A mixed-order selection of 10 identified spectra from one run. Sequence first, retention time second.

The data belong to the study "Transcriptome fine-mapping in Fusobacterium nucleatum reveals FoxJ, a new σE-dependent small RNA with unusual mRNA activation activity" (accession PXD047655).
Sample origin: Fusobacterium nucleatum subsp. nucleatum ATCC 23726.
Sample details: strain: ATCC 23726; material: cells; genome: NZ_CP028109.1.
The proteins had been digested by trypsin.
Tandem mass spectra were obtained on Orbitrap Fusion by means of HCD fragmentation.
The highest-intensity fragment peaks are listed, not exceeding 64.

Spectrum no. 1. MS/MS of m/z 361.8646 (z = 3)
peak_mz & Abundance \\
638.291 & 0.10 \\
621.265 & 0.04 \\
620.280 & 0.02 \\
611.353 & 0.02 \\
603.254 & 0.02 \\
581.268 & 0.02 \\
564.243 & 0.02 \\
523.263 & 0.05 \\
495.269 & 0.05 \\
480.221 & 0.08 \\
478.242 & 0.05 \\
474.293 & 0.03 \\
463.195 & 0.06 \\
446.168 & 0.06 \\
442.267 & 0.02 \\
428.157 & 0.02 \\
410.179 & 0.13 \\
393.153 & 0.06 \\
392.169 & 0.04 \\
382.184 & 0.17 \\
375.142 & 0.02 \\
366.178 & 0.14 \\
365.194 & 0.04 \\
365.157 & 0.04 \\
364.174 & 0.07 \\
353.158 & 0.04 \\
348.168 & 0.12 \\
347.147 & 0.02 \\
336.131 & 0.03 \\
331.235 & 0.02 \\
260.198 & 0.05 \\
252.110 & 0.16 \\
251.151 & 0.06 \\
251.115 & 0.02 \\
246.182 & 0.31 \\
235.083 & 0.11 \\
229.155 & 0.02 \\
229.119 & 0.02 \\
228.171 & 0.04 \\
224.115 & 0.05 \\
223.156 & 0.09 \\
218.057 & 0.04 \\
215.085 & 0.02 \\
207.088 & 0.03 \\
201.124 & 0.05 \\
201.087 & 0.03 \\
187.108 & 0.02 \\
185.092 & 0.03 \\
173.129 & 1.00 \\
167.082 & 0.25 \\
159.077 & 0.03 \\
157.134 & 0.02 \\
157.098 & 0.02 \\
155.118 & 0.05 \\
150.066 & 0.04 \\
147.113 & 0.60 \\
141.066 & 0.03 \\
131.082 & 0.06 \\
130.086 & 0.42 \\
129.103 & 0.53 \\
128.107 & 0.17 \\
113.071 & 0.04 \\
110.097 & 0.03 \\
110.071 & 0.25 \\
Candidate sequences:
  TVGTNHIDVK (95%)
What each peak is:
173.129: a2
147.113: y1
129.103: y1-H2O
130.086: y1-NH3
246.182: y2
110.071: H immonium
252.110: internal NH
366.178: internal HID
410.179: internal GTNH
223.156: internal HI-CO
480.221: internal NHID
251.151: internal HI
131.082: internal GT-CO
224.115: internal NH-CO
201.124: b2
228.171: y2-H2O
353.158: internal TNH
365.194: internal NHI
141.066: internal GT-H2O
474.293: y4
159.077: internal GT
229.119: internal ID
229.155: y2-NH3
611.353: y5
157.098: internal VG
RT: 35.6 min

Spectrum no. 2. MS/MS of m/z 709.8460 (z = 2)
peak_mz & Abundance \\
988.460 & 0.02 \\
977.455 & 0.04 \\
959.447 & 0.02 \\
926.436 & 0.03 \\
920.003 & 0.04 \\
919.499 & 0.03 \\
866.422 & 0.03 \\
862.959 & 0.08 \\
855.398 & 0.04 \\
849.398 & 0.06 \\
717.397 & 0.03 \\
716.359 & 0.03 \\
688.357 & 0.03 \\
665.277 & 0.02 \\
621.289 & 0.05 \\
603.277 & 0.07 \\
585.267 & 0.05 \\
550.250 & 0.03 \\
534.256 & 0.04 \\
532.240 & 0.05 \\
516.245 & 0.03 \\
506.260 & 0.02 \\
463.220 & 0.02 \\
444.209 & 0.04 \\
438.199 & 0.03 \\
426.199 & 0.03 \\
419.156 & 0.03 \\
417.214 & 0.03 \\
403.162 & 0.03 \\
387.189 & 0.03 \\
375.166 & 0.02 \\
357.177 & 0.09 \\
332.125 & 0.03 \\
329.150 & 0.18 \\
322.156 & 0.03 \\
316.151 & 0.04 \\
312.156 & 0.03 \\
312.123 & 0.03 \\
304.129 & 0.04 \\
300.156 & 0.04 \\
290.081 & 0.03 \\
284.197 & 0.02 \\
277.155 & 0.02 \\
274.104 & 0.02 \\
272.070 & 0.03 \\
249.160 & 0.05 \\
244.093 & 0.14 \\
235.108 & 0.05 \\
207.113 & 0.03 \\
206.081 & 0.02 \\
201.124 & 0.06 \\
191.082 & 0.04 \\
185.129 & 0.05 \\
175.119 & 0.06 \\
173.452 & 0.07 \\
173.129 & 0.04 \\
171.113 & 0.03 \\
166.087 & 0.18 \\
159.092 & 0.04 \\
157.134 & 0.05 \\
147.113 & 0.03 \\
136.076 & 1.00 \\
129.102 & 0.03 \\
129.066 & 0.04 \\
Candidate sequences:
  IADSFSLDQIYF (99%)
What each peak is:
136.076: Y immonium
329.150: y2
166.087: y1
244.093: internal DQ
357.177: internal LDQ
603.277: b6-H2O
201.124: internal SL
849.398: b8
249.160: internal IY-CO
185.129: b2
157.134: a2
621.289: b6
235.108: internal SF
300.156: b3
977.455: b9
534.256: b5
173.129: internal SL-CO
316.151: internal SLD
444.209: internal SLDQ
207.113: internal SF-CO
716.359: b7-H2O
516.245: b5-H2O
387.189: b4
506.260: a5
274.104: internal ADS
277.155: internal IY
959.447: b9-H2O
463.220: internal FSLD
RT: 123.5 min

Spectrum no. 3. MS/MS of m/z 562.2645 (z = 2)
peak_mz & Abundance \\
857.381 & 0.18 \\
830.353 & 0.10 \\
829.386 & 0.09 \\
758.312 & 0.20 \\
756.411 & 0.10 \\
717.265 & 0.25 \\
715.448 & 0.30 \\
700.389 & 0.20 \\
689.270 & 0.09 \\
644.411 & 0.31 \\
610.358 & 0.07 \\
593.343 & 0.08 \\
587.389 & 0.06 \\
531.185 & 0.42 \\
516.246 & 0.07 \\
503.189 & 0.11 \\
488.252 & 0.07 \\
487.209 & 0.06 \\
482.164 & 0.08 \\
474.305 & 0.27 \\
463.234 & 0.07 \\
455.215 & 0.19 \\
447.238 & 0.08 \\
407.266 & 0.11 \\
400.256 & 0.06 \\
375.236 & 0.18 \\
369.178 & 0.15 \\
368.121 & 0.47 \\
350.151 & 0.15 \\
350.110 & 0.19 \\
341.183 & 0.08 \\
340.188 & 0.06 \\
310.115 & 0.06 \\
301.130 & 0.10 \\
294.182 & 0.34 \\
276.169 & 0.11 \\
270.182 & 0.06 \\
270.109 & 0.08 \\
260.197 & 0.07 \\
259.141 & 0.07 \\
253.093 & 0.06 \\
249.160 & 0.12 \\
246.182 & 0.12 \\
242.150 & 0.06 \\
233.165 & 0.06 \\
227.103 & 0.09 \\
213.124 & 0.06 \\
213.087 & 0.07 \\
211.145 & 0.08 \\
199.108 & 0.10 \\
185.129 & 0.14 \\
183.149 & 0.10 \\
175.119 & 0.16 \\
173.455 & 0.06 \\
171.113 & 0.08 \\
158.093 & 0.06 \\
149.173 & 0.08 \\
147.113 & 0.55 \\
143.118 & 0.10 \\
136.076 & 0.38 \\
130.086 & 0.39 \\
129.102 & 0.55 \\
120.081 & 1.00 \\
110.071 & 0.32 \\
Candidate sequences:
  DDHYWLFK (99%)
What each peak is:
120.081: F immonium
147.113: y1
129.102: y1-H2O
368.121: b3
531.185: b4
130.086: y1-NH3
136.076: Y immonium
294.182: y2
110.071: H immonium
717.265: b5
350.110: b3-H2O
350.151: internal YW
407.266: y3
276.169: y2-H2O
503.189: a4
756.411: y5
830.353: b6
301.130: internal HY
689.270: a5
447.238: y6(2+)
593.343: y4
463.234: internal YWL
253.093: internal DH
487.209: internal HYW
RT: 88.3 min

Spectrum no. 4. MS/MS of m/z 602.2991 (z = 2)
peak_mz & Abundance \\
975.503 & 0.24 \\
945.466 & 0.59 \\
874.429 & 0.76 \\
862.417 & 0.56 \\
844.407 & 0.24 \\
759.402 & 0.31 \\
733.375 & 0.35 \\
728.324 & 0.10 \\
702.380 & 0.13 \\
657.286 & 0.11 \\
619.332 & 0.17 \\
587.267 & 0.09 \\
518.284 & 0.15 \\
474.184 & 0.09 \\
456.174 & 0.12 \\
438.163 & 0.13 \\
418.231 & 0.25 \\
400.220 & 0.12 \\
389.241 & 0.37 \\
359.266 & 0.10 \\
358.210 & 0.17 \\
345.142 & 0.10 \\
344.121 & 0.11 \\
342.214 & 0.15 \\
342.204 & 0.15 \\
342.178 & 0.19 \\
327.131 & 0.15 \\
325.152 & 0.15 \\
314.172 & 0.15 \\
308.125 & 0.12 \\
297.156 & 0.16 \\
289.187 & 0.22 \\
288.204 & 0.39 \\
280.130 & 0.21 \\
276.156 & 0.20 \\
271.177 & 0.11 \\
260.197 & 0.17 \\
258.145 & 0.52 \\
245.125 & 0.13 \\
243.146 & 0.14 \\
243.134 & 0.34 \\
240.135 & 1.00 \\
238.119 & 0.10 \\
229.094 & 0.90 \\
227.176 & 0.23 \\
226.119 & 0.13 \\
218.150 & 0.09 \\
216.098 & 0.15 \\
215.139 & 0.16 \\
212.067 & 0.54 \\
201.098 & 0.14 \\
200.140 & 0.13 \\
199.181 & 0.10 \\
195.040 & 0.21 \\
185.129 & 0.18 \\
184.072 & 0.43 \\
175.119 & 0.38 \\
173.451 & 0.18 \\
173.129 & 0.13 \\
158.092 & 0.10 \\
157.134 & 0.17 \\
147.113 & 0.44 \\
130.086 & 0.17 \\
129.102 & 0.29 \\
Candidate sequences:
  NNIENTELEK (99%)
What each peak is:
229.094: b2
862.417: y7
212.067: b2-NH3
258.145: y2-H2O
147.113: y1
389.241: y3
733.375: y6
129.102: y1-H2O
844.407: y7-H2O
975.503: y8
276.156: y2
342.178: b3
619.332: y5
130.086: y1-NH3
325.152: b3-NH3
327.131: internal ENT-H2O
518.284: y4
201.098: a2
345.142: internal ENT
474.184: internal ENTE
RT: 43.6 min

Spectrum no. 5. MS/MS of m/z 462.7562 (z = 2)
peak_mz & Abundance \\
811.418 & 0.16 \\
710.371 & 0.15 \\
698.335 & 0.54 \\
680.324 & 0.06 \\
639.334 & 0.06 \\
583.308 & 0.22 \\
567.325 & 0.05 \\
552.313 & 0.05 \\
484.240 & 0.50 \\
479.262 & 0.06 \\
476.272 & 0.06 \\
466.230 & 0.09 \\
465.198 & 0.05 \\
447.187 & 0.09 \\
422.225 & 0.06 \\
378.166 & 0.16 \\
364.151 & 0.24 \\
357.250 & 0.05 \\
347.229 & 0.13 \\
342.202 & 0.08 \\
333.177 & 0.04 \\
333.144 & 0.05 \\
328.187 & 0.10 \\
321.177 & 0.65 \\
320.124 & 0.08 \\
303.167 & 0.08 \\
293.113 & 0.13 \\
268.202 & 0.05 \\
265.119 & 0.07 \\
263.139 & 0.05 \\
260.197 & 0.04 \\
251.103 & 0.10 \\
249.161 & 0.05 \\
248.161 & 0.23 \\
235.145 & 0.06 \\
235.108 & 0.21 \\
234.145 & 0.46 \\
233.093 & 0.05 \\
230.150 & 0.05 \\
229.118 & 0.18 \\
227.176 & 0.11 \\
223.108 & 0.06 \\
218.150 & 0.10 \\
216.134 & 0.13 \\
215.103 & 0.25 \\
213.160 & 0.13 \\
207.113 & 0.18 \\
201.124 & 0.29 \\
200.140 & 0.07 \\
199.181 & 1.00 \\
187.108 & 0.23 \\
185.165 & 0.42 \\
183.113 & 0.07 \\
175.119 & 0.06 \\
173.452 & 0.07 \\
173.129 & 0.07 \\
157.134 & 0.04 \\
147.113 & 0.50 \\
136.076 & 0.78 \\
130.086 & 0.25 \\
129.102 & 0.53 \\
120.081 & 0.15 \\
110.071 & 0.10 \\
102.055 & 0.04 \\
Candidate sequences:
  IIDVYSSK (99%)
What each peak is:
199.181: a2
136.076: Y immonium
321.177: y3
698.335: y6
129.102: y1-H2O
147.113: y1
484.240: y4
234.145: y2
201.124: internal ID-CO
130.086: y1-NH3
215.103: internal DV
187.108: internal DV-CO
583.308: y5
229.118: internal ID
378.166: internal DVY
811.418: y7
216.134: y2-H2O
227.176: b2
328.187: internal IDV
251.103: internal YS
466.230: y4-H2O
303.167: y3-H2O
342.202: b3
223.108: internal YS-CO
235.145: internal VY-CO
680.324: y6-H2O
263.139: internal VY
233.093: internal YS-H2O
465.198: internal DVYS
Probable co-eluting peptide: VLAYEVTK (2+, m/z 461.77): b2 213.160, y2 248.161, y3 347.229, y4 476.272, y5 639.334, y6 710.371
RT: 53.1 min

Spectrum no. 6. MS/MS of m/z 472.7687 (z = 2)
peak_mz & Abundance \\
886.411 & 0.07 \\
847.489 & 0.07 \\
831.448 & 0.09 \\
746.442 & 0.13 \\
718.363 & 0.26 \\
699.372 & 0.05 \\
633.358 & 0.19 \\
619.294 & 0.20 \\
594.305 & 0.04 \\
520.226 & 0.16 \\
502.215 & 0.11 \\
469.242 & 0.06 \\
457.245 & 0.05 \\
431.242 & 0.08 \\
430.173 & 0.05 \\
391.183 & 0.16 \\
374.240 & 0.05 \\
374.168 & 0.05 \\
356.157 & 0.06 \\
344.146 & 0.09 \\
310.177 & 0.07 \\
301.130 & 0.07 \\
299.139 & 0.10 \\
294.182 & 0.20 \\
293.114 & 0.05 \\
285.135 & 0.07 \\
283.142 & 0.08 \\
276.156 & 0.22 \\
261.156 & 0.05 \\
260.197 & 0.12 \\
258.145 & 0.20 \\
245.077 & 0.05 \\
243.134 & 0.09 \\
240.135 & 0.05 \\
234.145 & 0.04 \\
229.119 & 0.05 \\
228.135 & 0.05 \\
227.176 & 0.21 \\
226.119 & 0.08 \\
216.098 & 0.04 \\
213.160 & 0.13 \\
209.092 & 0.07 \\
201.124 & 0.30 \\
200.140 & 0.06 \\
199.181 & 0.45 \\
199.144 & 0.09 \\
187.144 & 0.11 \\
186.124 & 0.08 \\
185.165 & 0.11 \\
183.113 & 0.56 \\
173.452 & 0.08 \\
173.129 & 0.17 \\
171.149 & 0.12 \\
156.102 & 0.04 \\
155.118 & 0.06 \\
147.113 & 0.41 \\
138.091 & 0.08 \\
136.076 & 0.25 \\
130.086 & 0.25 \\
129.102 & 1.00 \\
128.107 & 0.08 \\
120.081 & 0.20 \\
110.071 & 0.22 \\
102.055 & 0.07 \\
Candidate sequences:
  ILVVEDEK (99%)
What each peak is:
129.102: y1-H2O
199.181: a2
147.113: y1
718.363: y6
130.086: y1-NH3
276.156: y2
227.176: b2
258.145: y2-H2O
619.294: y5
520.226: y4
391.183: y3
502.215: y4-H2O
831.448: y7
344.146: internal VED
102.055: E immonium
RT: 51.7 min

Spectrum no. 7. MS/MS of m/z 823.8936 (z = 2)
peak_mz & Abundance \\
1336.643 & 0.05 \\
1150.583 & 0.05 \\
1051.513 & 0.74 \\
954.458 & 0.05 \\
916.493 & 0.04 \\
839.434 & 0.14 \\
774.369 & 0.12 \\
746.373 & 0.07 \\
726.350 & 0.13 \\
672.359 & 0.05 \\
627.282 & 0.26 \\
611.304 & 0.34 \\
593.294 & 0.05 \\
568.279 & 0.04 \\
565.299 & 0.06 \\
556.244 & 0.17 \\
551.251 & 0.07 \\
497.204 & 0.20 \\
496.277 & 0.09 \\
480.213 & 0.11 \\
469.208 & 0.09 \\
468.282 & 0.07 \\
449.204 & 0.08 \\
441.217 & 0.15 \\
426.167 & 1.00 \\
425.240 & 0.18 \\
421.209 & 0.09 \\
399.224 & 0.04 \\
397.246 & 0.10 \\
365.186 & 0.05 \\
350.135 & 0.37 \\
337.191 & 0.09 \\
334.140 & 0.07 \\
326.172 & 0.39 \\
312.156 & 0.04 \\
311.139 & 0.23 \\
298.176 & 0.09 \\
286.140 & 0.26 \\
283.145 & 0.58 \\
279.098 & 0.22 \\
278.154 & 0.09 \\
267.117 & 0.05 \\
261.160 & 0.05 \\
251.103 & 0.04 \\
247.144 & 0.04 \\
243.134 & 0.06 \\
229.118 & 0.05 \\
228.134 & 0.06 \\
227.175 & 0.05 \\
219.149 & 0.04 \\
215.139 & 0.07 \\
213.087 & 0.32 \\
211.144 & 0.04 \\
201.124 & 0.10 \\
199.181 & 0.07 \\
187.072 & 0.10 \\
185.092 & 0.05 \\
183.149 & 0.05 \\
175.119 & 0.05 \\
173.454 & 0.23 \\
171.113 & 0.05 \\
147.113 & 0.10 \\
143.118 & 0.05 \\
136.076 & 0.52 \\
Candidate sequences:
  FYDAVPDIVADYMK (99%)
What each peak is:
426.167: b3
1051.513: y9
283.145: a2
136.076: Y immonium
326.172: internal PDI
350.135: internal YDA
611.304: internal PDIVAD
213.087: internal PD
286.140: internal DAV
627.282: y5
311.139: b2
279.098: internal YD
497.204: b4
425.240: internal VPDI
556.244: y4
441.217: y3
839.434: y7
726.350: y6
147.113: y1
187.072: internal DA
201.124: internal DI-CO
278.154: y2
469.208: a4
496.277: internal PDIVA
449.204: internal YDAV
1150.583: y10
185.092: internal PD-CO
954.458: y8
1336.643: y12
143.118: internal AV-CO
171.113: internal AV
229.118: internal DI
251.103: internal YD-CO
312.156: internal VPD
399.224: internal DIVA
RT: 117.5 min

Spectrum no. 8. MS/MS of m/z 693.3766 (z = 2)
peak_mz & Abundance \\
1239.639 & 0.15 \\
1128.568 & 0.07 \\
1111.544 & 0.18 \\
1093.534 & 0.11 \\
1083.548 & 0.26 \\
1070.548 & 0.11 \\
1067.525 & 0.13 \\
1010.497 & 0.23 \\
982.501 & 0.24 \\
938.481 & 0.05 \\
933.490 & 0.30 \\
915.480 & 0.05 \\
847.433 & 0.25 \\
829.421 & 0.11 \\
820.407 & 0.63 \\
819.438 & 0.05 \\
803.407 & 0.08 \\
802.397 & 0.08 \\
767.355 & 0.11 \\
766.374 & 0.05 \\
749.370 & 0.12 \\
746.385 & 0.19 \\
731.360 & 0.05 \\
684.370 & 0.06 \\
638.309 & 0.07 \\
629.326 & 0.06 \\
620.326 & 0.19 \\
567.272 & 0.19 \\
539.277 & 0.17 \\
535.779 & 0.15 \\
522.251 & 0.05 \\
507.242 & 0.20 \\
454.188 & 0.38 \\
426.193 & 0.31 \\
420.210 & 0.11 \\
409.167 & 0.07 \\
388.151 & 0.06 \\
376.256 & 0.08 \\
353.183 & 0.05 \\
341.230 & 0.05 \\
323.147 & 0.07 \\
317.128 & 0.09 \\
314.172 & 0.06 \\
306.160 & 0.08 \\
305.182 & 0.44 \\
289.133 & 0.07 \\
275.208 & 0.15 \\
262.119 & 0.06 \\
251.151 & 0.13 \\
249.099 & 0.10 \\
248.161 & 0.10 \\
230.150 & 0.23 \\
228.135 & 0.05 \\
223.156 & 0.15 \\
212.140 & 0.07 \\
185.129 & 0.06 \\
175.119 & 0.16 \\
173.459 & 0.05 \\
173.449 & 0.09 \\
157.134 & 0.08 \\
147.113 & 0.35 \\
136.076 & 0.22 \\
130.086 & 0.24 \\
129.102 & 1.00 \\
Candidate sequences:
  AIREFETYTKK (99%)
What each peak is:
129.102: y1-H2O
147.113: y1
1083.548: a9
847.433: b7
982.501: a8
130.086: y1-NH3
1010.497: b8
136.076: Y immonium
746.385: b6
620.326: b10(2+)
1111.544: b9
275.208: y2
1239.639: b10
829.421: b7-H2O
1093.534: b9-H2O
157.134: a2
376.256: y3
684.370: p-H2O(2+)
185.129: b2
819.438: a7
341.230: b3
Probable co-eluting peptide: MGQHIAELSDGTK (2+, m/z 693.84): y2 248.161, y3 305.182, b3 317.128, y4 420.210, b4 454.188, y5 507.242, b5 567.272, b6 638.309, y7 749.370, b7 767.355, y8 820.407, y9 933.490, y10 1070.548
RT: 46.9 min

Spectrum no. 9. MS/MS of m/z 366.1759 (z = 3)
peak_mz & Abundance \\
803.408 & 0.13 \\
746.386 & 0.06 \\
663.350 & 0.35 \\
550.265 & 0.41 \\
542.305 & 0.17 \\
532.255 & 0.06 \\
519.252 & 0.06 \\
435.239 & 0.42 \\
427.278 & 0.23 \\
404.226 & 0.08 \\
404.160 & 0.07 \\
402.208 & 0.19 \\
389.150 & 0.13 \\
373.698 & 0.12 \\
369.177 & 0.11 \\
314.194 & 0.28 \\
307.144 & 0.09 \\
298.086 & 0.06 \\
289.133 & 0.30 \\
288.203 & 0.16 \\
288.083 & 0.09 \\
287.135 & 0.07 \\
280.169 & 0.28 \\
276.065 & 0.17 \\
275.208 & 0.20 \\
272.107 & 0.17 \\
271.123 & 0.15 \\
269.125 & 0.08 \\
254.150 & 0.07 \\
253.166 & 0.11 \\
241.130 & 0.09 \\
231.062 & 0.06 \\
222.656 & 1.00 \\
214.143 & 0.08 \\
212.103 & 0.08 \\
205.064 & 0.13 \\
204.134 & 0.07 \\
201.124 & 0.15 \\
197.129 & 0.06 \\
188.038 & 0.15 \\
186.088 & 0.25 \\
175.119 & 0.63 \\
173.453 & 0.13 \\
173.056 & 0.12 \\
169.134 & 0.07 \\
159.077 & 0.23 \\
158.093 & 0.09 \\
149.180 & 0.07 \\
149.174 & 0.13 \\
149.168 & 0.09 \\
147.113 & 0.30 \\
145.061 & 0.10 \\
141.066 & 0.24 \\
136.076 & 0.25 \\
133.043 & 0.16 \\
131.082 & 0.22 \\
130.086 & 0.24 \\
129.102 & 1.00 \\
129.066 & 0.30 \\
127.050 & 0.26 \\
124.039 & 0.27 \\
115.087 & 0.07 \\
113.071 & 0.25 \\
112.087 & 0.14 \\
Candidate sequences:
  TGAGM(ox)LDC(cam)KK (99%)
What each peak is:
129.102: y1-H2O
435.239: y3
550.265: y4
663.350: y5
147.113: y1
186.088: internal GAG
130.086: y1-NH3
141.066: b2-H2O
159.077: b2
131.082: a2
275.208: y2
133.043: C(cam) immonium
803.408: y7-CH4SO
389.150: internal LDC(cam)
269.125: b4-H2O
212.103: b3-H2O
404.160: internal DC(cam)K
287.135: b4
532.255: y4-H2O
746.386: y6-CH4SO
RT: 27.2 min

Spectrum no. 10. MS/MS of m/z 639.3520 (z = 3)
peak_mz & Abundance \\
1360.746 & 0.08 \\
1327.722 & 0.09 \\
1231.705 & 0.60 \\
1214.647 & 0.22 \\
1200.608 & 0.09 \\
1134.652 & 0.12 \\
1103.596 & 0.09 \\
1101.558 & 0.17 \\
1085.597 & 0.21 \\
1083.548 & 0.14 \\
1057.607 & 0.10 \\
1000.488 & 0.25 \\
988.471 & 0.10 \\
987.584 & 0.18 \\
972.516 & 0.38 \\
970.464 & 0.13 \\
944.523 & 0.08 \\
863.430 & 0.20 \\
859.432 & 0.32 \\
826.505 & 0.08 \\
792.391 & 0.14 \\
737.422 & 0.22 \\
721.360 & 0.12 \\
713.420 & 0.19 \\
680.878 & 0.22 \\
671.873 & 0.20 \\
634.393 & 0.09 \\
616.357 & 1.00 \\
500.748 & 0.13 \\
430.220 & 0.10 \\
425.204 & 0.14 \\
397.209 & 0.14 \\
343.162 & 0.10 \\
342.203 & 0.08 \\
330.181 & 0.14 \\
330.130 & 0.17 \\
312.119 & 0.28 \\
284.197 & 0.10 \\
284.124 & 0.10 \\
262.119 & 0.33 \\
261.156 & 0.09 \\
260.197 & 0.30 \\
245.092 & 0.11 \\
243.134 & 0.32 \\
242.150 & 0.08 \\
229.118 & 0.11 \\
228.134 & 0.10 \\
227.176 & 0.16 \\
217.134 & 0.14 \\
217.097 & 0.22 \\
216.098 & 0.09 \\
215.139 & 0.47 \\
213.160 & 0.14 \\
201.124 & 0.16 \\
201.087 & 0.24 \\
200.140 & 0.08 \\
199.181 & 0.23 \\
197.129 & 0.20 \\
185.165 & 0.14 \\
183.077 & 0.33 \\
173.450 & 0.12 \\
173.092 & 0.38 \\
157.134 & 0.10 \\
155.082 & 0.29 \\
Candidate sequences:
  EAEILEPFSLREEIIK (99%)
What each peak is:
616.357: y10(2+)
1231.705: y10
173.092: a2
183.077: b2-H2O
260.197: y2
312.119: b3-H2O
201.087: b2
680.878: y11(2+)
737.422: y12(2+)
671.873: y11-H2O(2+)
987.584: y8
330.130: b3
425.204: b4-H2O
1134.652: y9
1360.746: y11
Probable co-eluting peptide: FNIDILTVHAAGGSEMLK (3+, m/z 639.34): b2 262.119, y7 721.360, y8 792.391, y9 863.430, y10 1000.488, y12 1200.608
RT: 103.7 min